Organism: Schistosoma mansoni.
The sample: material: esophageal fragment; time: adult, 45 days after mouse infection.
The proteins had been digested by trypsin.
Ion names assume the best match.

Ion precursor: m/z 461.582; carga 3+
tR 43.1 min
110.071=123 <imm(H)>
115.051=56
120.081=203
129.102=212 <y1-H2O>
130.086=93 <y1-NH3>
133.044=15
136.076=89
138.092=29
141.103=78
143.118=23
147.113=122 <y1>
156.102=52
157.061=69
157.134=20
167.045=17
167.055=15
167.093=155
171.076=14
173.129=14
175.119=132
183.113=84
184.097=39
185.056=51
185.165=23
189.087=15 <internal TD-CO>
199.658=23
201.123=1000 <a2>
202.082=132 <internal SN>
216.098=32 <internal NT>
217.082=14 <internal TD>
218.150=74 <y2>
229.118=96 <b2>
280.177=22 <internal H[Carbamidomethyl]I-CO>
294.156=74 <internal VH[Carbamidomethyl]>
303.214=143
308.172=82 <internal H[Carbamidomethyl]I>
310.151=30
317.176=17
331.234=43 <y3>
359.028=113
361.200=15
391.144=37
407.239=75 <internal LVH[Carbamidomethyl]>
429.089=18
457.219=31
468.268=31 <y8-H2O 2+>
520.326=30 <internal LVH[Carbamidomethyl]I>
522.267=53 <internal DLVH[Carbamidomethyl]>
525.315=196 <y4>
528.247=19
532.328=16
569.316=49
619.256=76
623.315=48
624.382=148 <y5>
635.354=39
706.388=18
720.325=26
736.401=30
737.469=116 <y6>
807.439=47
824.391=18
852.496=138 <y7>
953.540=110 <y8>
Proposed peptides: {"DLSNTDLVH[Carbamidomethyl]IAK": 0.90}
Elemental formula: C59H99N17O21 | Calculated mass: 1381.7201 Da | Intensity explained: 60% | Backbone bonds with an ion: 9 of 11 | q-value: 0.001 | Measured neutral mass: 1381.724 Da | Residues the ladder does not order: D1-L2, S3-N4